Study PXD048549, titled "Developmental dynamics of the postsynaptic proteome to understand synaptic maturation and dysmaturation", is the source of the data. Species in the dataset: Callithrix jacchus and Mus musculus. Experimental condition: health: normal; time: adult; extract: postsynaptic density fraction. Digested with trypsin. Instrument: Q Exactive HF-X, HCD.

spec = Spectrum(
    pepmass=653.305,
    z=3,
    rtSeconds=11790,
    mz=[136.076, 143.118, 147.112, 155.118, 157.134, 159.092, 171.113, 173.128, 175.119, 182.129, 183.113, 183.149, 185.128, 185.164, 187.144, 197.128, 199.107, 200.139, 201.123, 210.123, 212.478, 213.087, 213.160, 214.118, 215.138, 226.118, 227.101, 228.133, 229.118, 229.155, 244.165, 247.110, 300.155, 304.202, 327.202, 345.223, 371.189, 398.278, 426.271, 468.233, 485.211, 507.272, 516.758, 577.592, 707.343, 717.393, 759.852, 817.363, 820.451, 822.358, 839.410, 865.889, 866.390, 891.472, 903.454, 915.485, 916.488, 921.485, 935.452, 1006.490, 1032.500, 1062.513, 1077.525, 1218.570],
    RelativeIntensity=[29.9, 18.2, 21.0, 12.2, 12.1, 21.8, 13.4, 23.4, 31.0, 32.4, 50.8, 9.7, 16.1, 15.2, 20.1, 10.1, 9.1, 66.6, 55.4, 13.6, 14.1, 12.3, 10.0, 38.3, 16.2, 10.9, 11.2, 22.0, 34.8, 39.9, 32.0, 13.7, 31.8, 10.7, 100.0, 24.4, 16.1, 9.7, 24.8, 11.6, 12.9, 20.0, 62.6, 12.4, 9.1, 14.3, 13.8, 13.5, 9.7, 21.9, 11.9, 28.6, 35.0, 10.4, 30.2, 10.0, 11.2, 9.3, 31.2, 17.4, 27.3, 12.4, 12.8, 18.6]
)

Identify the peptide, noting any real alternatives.
QVPDGGWWEGEKEDGLR
Certainty: firm, 99%

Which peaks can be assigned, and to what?
- imm. W, 159.092
- y1, 175.119
- a2, 200.139
- b2-18, 210.123
- b2, 228.133
- y3, 345.223
- y9(2+), 516.758
- y6, 717.393
- y13(2+), 759.852
- y14(2+), 817.363
- y15(2+), 865.889
- y15(2+)+i, 866.390
- y8, 903.454
- y9, 1032.500
- y10, 1218.570

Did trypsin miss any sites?
1 found, after K12.